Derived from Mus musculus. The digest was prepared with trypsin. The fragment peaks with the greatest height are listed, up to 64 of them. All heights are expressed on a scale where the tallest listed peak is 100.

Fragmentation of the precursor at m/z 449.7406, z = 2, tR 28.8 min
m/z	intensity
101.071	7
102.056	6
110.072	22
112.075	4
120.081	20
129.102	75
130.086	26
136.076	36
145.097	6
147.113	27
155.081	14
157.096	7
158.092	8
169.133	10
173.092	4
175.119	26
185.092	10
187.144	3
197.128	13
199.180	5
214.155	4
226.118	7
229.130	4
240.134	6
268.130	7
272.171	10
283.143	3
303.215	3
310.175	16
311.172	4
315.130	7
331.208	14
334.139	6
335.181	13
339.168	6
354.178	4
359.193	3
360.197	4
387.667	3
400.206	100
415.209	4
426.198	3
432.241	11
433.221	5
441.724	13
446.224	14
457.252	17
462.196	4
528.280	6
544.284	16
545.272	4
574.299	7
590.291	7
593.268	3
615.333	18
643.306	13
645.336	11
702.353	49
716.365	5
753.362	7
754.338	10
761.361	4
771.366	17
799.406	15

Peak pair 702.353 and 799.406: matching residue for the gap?
The interval measures 97.053 and matches proline (P), residue mass 97.053.

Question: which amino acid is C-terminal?
That is arginine (R).

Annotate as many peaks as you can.
y8^2+ 400.21
y7 702.35
y1 175.12
y8 799.41
y3 331.21
b2 197.13
y6 645.34
a2 169.13
y1-17 158.09
y5 574.30
PGA internal 226.12
AQD internal 315.13
imm. Q 101.07
PGAQ internal 354.18

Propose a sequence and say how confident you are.
VPGAQDGVR - 99%